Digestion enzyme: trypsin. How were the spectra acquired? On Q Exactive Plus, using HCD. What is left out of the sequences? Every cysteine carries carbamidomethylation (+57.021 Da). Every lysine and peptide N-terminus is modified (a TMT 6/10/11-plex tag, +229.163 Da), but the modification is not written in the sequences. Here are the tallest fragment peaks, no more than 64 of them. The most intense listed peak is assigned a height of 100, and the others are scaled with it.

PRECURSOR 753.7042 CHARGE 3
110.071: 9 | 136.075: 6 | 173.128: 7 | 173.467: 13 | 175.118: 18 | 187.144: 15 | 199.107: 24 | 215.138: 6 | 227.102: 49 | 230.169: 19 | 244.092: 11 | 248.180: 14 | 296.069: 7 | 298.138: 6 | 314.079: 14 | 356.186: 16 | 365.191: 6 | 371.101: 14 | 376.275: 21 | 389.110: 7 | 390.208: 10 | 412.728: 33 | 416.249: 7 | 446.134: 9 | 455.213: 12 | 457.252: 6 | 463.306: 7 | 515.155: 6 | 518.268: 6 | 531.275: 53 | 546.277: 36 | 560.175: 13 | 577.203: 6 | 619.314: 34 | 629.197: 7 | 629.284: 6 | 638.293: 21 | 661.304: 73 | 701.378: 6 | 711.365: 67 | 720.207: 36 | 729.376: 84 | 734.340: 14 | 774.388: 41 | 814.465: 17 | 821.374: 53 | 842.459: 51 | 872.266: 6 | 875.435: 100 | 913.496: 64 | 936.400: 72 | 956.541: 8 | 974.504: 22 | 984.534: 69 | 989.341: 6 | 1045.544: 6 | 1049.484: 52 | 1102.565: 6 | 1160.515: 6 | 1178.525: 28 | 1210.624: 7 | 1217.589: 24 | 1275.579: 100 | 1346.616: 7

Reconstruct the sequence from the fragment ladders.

At charge 3+, a precursor m/z of 753.7042 gives a neutral mass of 2258.091 Da.

In the y series, reading runs from the C-terminus and begins at water plus a proton (19.018):
y1 175.118: +156.100 = R
y3 390.208: +215.090 = a gap that may be N + T, or Q + S (this step gives no order)
y4 518.268: +128.060 = Q
y5 619.314: +101.046 = T
y6 734.340: +115.026 = D
y7 821.374: +87.034 = S
y8 936.400: +115.026 = D
y9 1049.484: +113.084 = L/I
y10 1178.525: +129.041 = E
y11 1275.579: +97.054 = P
y12 1346.616: +71.037 = A
Whole peptide (MH+) minus the last y ion: 912.48 = an unassigned stretch

b series from the N-terminal end, starting value H+ (1.007):
b1 416.249: +415.242 = W with the terminal +229.16
b2 531.275: +115.026 = D
b4 729.376: +198.101 = a gap that may be P + T (this step gives no order)
b5 842.459: +113.083 = L/I
b6 913.496: +71.037 = A
b7 984.534: +71.038 = A
b9 1210.624: +226.090 = a gap that may be E + P (this step gives no order)

Sequence with mass gaps: WD{198.101}LAAPELDSDTQ{215.090}R. Leu and Ile weigh the same, so both are written L.

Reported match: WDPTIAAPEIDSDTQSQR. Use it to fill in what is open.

PT weighs 198.100, for the gap of 198.101.
SQ weighs 215.091, for the gap of 215.090.
Calculated mass 2258.102 Da; observed 2258.091 Da.

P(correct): 0.99
Fragment assignments: y1+ (175.118); y3+ (390.208); y4+ (518.268); y5+ (619.314); y6+ (734.340); y7+ (821.374); y8+ (936.400); y9+ (1049.484); y10+ (1178.525); y11+ (1275.579); y11++ (638.293); y12+ (1346.616); b1+ (416.249); b2+ (531.275); b4+ (729.376); b5+ (842.459); b6+ (913.496); b7+ (984.534); b9+ (1210.624); y10-H2O+ (1160.515); y11-H2O++ (629.284); b4-H2O+ (711.365); a4+ (701.378); a5+ (814.465); a7+ (956.541); int. TI-CO (187.144); int. PT (199.107); int. TI (215.138); int. PE (227.102); int. APE (298.138); int. PEID (455.213); whole tag (230.169)